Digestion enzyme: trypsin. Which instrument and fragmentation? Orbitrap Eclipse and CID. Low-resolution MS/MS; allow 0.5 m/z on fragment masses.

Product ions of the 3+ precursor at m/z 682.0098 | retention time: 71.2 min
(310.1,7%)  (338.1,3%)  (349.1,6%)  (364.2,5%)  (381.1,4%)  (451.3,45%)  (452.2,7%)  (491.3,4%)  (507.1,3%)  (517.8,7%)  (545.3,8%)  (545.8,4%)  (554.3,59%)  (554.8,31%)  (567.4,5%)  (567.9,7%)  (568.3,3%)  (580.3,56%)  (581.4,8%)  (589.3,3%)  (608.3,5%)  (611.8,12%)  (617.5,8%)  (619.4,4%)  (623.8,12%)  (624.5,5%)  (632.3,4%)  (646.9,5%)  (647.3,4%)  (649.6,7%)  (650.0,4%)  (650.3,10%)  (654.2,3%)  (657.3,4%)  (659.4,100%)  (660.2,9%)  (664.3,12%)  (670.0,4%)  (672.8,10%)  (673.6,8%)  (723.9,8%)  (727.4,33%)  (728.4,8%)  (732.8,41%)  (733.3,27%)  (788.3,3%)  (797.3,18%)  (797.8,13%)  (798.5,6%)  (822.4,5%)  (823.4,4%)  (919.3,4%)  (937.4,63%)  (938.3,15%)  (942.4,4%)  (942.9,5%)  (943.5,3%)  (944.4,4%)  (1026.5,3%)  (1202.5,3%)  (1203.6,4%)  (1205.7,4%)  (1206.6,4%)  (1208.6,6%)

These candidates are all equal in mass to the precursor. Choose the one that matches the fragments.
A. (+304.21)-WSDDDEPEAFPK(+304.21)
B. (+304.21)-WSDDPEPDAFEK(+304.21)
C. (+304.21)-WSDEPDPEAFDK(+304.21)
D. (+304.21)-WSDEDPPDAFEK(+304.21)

D: (+304.21)-WSDEDPPDAFEK(+304.21). b and y ions that find a matching peak: 2 for A, 6 for B, 5 for C and 10 for D.

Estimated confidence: near certain
Ion assignments: 659.4 -> b9^2+, 937.4 -> b5, 554.3 -> y7^2+, 580.3 -> y2, 451.3 -> y1, 732.8 -> b10^2+, 727.4 -> y3, 797.3 -> b11^2+, 938.3 -> b5 M+1, 623.8 -> b8^2+, 611.8 -> y8^2+, 650.3 -> b9-H2O^2+, 581.4 -> y2 M+1, 545.3 -> y7-H2O^2+, 728.4 -> y3 M+1, 452.2 -> y1 M+1, 517.8 -> b6^2+, 822.4 -> b4, 491.3 -> b1